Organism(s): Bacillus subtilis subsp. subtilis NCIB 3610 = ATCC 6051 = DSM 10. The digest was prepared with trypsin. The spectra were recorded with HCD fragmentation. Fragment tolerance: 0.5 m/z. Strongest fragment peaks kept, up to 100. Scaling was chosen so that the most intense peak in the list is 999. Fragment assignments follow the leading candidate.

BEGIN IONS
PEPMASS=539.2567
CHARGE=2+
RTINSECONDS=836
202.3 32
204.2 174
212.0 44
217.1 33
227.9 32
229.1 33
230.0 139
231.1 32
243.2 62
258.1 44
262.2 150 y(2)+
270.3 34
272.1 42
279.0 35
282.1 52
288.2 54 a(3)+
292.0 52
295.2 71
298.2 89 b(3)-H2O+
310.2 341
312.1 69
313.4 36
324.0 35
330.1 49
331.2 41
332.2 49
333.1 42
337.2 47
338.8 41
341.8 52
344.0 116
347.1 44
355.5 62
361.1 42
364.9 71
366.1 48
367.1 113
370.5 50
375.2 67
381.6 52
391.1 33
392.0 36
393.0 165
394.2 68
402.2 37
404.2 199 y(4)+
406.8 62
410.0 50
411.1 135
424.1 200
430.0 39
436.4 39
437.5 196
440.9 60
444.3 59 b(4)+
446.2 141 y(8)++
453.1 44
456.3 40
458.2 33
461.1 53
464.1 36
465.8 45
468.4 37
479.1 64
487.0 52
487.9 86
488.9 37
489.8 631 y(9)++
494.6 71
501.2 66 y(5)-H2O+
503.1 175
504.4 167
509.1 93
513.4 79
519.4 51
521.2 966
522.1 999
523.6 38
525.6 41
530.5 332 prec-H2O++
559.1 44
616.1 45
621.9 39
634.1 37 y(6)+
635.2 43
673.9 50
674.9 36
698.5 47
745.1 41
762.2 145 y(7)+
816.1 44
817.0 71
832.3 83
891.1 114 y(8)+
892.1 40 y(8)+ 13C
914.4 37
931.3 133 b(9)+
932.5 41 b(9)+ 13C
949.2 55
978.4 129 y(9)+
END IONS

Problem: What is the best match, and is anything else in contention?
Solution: VSEKDDAADK (confidence 99%)

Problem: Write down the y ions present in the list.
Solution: y2, y4, y6, y7, y8 and y9.

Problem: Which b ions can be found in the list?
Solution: b4 and b9.

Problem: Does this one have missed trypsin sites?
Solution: The enzyme failed to cut after K4, giving a count of 1.